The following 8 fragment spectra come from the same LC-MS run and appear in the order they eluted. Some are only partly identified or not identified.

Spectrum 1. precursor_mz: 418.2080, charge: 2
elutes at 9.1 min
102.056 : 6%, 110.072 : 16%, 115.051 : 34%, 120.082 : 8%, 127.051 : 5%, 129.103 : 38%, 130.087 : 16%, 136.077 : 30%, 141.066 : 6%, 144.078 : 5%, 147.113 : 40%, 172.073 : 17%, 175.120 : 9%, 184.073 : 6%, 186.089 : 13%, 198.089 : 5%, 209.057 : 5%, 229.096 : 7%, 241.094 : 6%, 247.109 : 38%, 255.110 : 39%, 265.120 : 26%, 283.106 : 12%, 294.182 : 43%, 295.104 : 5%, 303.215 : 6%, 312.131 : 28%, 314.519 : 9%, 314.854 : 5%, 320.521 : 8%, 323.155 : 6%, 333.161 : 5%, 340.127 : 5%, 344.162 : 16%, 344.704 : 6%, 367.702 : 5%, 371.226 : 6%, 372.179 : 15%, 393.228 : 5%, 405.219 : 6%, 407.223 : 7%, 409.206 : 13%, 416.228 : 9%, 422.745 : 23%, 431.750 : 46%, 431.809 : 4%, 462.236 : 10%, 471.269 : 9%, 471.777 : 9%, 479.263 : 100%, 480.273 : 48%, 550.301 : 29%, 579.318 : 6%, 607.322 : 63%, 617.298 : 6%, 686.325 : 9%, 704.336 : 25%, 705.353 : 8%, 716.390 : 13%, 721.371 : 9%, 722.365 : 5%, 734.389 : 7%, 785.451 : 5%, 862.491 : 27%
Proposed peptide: GGNGAGQFK
Posterior probability: 99%
Calculated monoisotopic mass: 834.3984 Da; Precursor mass error: +3.6 ppm; Observed mass: 834.401 Da; Stretches of unproven order: G6-Q7
Matched peaks: 115.051 -> b2, 120.082 -> imm F, 129.103 -> y1-H2O, 130.087 -> y1-NH3, 147.113 -> y1, 186.089 -> int(GAG), 229.096 -> b3, 294.182 -> y2, 340.127 -> b5-NH3, 405.219 -> y3-NH3, 409.206 -> precursor-H2O^2+, 462.236 -> y4-NH3, 479.263 -> y4, 550.301 -> y5, 607.322 -> y6, 704.336 -> y7-NH3, 721.371 -> y7

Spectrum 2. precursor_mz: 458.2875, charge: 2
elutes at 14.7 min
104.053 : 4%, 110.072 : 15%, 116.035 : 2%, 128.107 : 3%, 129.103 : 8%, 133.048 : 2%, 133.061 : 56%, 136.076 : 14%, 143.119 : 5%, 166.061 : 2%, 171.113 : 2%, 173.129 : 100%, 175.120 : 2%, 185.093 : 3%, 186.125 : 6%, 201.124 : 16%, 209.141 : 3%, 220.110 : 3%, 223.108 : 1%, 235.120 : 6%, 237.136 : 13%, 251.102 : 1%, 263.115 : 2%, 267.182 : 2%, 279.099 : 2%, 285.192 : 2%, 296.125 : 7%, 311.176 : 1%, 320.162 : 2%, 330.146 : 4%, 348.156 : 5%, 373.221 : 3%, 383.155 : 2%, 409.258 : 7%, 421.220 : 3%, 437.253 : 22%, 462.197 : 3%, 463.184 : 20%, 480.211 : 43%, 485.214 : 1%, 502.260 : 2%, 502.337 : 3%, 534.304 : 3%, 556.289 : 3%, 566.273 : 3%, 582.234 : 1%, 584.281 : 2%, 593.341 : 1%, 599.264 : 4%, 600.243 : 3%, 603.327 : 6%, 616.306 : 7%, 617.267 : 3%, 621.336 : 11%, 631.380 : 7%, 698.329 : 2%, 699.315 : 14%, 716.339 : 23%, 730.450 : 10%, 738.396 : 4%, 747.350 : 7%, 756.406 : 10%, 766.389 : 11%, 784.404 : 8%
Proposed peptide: GKVELLTR
Posterior probability: 90%
Calculated monoisotopic mass: 914.5549 Da; Precursor mass error: +6.0 ppm; Observed mass: 914.560 Da; Stretches of unproven order: G1-K2, L5-T7
Matched peaks: 175.120 -> y1, 186.125 -> b2, 267.182 -> b3-H2O, 285.192 -> b3, 502.337 -> y4, 631.380 -> y5, 730.450 -> y6

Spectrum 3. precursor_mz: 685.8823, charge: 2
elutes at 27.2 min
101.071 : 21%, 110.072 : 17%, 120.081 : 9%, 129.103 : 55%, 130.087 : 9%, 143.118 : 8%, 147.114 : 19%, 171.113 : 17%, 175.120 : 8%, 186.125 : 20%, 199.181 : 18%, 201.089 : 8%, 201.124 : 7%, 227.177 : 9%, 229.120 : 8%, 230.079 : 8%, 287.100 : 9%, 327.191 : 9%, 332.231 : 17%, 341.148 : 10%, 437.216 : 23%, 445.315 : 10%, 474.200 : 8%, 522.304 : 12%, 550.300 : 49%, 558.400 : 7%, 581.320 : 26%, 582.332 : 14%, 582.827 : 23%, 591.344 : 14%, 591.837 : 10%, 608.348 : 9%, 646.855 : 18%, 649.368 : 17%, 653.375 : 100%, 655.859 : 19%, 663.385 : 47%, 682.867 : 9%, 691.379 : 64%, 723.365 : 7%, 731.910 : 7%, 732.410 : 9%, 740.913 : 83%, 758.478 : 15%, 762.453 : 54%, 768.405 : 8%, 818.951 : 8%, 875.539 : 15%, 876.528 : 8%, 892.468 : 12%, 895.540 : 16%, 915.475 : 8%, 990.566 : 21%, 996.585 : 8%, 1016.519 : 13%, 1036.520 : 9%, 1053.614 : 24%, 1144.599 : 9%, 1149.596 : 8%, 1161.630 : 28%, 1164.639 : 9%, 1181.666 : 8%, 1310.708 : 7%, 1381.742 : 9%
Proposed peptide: LIQTFDPPGVGAR
Posterior probability: 90%
Calculated monoisotopic mass: 1369.7354 Da; Precursor mass error: +10.7 ppm; Observed mass: 1369.750 Da; Stretches of unproven order: P7-A12
Matched peaks: 101.071 -> imm Q, 120.081 -> imm F, 175.120 -> y1, 199.181 -> a2, 227.177 -> b2, 327.191 -> y7^2+, 653.375 -> y7, 768.405 -> y8, 915.475 -> y9, 1016.519 -> y10

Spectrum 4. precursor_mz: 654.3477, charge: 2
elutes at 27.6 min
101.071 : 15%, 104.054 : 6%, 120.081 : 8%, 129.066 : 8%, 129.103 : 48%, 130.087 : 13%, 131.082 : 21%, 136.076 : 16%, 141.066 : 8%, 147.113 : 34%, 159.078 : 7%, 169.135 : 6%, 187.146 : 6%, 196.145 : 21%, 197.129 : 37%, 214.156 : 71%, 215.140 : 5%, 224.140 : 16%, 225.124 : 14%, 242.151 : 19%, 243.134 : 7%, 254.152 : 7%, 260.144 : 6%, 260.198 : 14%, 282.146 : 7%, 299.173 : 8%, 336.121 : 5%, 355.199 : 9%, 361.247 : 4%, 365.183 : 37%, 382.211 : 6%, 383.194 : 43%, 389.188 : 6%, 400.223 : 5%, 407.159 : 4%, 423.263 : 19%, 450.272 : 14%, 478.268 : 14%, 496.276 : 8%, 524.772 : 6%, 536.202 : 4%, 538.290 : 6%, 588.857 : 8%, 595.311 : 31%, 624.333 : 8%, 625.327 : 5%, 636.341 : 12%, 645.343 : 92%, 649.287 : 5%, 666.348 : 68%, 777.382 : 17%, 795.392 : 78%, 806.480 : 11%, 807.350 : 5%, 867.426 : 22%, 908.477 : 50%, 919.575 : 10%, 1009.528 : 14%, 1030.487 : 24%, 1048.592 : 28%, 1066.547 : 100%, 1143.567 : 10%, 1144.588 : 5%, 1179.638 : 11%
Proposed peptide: QLGTLEAGDYIK
Posterior probability: 99%
Calculated monoisotopic mass: 1306.6769 Da; Precursor mass error: +3.0 ppm; Observed mass: 1306.681 Da; Stretches of unproven order: none
Matched peaks: 101.071 -> a1, 129.066 -> int(AG), 129.103 -> y1-H2O, 130.087 -> y1-NH3, 131.082 -> int(GT-CO), 136.076 -> imm Y, 141.066 -> int(GT-H2O), 147.113 -> y1, 159.078 -> int(GT), 187.146 -> int(TL-CO), 197.129 -> int(TL-H2O), 214.156 -> a2, 215.140 -> int(TL), 224.140 -> b2-H2O, 225.124 -> b2-NH3, 242.151 -> b2, 243.134 -> int(LE), 260.198 -> y2, 282.146 -> b3-NH3, 299.173 -> b3, 336.121 -> int(GDY), 382.211 -> b4-H2O, 383.194 -> b4-NH3, 400.223 -> b4, 407.159 -> int(AGDY), 423.263 -> y3, 496.276 -> b5-NH3, 524.772 -> y10-H2O^2+, 538.290 -> y4, 595.311 -> y5, 624.333 -> b6-H2O, 625.327 -> b6-NH3, 645.343 -> precursor-H2O^2+, 666.348 -> y6, 777.382 -> y7-H2O, 795.392 -> y7, 867.426 -> b9-H2O, 908.477 -> y8, 1009.528 -> y9, 1030.487 -> b10-H2O, 1066.547 -> y10, 1143.567 -> b11-H2O, 1179.638 -> y11

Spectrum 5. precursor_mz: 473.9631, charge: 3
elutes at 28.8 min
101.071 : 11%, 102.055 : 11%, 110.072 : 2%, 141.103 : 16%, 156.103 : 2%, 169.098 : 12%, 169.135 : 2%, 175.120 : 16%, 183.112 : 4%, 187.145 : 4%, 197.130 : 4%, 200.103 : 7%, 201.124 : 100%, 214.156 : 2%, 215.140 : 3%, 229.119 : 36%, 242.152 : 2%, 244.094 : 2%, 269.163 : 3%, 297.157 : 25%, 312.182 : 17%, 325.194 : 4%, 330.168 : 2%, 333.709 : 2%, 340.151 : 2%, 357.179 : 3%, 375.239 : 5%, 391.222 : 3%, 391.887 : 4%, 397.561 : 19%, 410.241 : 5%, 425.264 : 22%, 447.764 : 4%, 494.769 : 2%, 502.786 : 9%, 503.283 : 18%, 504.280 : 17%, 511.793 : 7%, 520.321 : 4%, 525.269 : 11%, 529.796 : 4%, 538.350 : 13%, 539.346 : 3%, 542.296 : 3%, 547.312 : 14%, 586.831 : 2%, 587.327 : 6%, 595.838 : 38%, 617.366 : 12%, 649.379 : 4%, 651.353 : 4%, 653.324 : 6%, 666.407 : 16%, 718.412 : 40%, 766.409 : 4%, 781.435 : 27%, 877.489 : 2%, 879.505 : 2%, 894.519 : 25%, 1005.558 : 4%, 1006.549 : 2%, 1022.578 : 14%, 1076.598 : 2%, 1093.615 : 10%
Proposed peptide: ALPVPVAINELKR
Posterior probability: 60%
Observed mass: 1418.867 Da
Matched peaks: 102.055 -> imm E, 175.120 -> y1, 520.321 -> y9^2+, 666.407 -> y12-NH3^2+
Likely co-fragmented peptide: VEPAQLDQLLHR/3 at m/z 473.60, with 229.119 -> b2, 425.264 -> y3, 525.269 -> b5, 538.350 -> y4, 781.435 -> y6, 894.519 -> y7, 1022.578 -> y8, 1093.615 -> y9

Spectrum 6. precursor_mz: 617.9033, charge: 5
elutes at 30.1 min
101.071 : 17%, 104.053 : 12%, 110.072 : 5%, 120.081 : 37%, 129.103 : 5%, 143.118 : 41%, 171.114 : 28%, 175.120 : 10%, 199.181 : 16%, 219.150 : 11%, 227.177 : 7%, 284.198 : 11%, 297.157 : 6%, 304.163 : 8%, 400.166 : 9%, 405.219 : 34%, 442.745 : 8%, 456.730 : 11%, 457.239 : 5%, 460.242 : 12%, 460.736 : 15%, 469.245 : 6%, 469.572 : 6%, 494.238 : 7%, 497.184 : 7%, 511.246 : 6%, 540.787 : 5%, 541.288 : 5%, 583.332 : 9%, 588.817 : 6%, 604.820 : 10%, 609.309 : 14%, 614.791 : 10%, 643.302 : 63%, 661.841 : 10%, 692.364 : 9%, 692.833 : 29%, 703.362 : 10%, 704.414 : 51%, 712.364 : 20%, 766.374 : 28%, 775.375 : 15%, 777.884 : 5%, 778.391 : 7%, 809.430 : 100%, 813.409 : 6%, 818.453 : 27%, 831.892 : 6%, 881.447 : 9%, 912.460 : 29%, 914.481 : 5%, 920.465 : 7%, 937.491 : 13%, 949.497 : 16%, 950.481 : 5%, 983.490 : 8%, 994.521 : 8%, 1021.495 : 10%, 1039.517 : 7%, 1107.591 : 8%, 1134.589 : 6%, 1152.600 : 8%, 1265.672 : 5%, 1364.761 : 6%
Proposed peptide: FHDKWVVPAQNTMFVGGSTAHGVWEER
Posterior probability: 99%
Calculated monoisotopic mass: 3084.4665 Da; Precursor mass error: +4.4 ppm; Observed mass: 3084.480 Da; Stretches of unproven order: F1-D3, K4-V6, V7-A9, G17-H21, G22-E25
Matched peaks: 101.071 -> imm Q, 104.053 -> imm M, 110.072 -> imm H, 120.081 -> imm F, 175.120 -> y1, 297.157 -> int(PAQ), 304.163 -> y2, 400.166 -> b3, 511.246 -> y14^3+, 540.787 -> b9^2+, 541.288 -> b9^2+ isotope, 604.820 -> b10^2+, 614.791 -> y11^2+, 643.302 -> y12^2+, 661.841 -> b11^2+, 692.833 -> y13^2+, 703.362 -> b12-H2O^2+, 712.364 -> b12^2+, 766.374 -> y14^2+, 775.375 -> y6, 777.884 -> b13^2+, 778.391 -> b13^2+ isotope, 813.409 -> b6, 831.892 -> y15^2+, 920.465 -> b16-H2O^2+
Likely co-fragmented peptide: AVIITDSDHVILSAVQPETVAHR/4 at m/z 618.59, with 171.114 -> b2, 284.198 -> b3, 583.332 -> y5, 809.430 -> y7, 937.491 -> y8, 1107.591 -> y10

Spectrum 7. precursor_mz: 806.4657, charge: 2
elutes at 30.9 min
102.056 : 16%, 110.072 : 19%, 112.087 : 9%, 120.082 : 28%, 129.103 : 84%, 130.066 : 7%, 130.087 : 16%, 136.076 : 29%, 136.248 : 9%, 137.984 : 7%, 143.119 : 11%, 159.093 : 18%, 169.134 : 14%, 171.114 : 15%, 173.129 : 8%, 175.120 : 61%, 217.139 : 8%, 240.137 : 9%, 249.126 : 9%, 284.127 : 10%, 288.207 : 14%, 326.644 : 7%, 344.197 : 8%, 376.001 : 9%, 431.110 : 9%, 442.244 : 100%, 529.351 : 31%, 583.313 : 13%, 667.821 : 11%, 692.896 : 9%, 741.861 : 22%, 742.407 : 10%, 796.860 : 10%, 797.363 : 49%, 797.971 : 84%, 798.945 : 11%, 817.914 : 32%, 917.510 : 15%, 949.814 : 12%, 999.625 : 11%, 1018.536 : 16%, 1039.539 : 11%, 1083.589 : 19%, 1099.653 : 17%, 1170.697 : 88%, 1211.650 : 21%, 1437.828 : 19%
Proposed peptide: RVADAVLAASEAGLIR
Posterior probability: 90%
Calculated monoisotopic mass: 1610.9104 Da; Precursor mass error: +4.0 ppm; Observed mass: 1610.917 Da; Stretches of unproven order: R1-D4, V6-E11, A12-G13
Matched peaks: 102.056 -> imm E, 112.087 -> imm R-NH3, 175.120 -> y1, 288.207 -> y2, 442.244 -> b4, 529.351 -> y5, 1083.589 -> b11, 1099.653 -> y11, 1170.697 -> y12, 1211.650 -> b13, 1437.828 -> b15

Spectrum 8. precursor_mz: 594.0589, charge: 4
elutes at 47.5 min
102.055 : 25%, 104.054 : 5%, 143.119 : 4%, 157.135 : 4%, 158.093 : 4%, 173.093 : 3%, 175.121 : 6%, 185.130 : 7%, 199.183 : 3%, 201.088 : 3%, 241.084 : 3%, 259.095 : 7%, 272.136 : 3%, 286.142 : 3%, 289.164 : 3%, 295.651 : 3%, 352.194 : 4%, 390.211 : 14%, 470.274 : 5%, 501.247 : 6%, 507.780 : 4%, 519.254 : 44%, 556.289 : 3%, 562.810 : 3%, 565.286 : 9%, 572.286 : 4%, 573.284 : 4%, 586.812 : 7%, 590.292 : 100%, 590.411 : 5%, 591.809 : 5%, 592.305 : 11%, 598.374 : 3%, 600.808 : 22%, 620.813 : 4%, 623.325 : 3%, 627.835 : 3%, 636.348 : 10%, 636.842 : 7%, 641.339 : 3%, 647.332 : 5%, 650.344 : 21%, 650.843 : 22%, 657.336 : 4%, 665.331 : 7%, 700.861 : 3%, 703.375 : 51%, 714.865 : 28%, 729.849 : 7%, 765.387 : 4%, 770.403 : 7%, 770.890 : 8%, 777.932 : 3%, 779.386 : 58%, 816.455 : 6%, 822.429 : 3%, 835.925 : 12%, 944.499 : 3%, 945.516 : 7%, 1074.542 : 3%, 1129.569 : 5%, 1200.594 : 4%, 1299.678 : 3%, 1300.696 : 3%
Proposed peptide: IREAKGDLMDAVEEILAETNR
Posterior probability: 99%
Calculated monoisotopic mass: 2372.2006 Da; Precursor mass error: +2.5 ppm; Observed mass: 2372.206 Da; Stretches of unproven order: I1-A4, G6-D7, L8-M9
Matched peaks: 102.055 -> imm E, 104.054 -> imm M, 157.135 -> int(LA-CO), 158.093 -> y1-NH3, 173.093 -> int(EA-CO), 175.121 -> y1, 185.130 -> int(LA), 201.088 -> int(EA), 241.084 -> int(EE-H2O), 259.095 -> int(EE), 272.136 -> y2-NH3, 286.142 -> int(GDL), 289.164 -> y2, 295.651 -> y5^2+, 352.194 -> y6^2+, 390.211 -> y3, 470.274 -> b4, 501.247 -> y4-H2O, 507.780 -> b9^2+, 519.254 -> y4, 556.289 -> b10-H2O^2+, 565.286 -> b10^2+, 572.286 -> y5-H2O, 590.292 -> y5, 591.809 -> b11-H2O^2+, 598.374 -> b5, 600.808 -> b11^2+, 641.339 -> b12-H2O^2+, 650.344 -> b12^2+, 650.843 -> b12^2+ isotope, 703.375 -> y6, 714.865 -> b13^2+, 770.403 -> b7, 779.386 -> b14^2+, 816.455 -> y7, 835.925 -> b15^2+, 945.516 -> y8, 1074.542 -> y9, 1129.569 -> b10, 1200.594 -> b11, 1299.678 -> b12

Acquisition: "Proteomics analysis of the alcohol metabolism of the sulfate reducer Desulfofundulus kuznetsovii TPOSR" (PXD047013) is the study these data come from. Sample organism: Desulfofundulus sp. TPOSR. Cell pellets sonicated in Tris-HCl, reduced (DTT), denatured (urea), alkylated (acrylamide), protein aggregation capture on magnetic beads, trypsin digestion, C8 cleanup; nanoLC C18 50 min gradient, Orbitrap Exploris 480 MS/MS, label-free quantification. Sample details: strain: TPOSR (DSM 110707); genome: GCF_011393055.1; material: cells; treatment: lactate (20 mM) as electron donor; time: mid-exponential phase. Enzyme: trypsin. Acquisition: HCD on Orbitrap Exploris 480.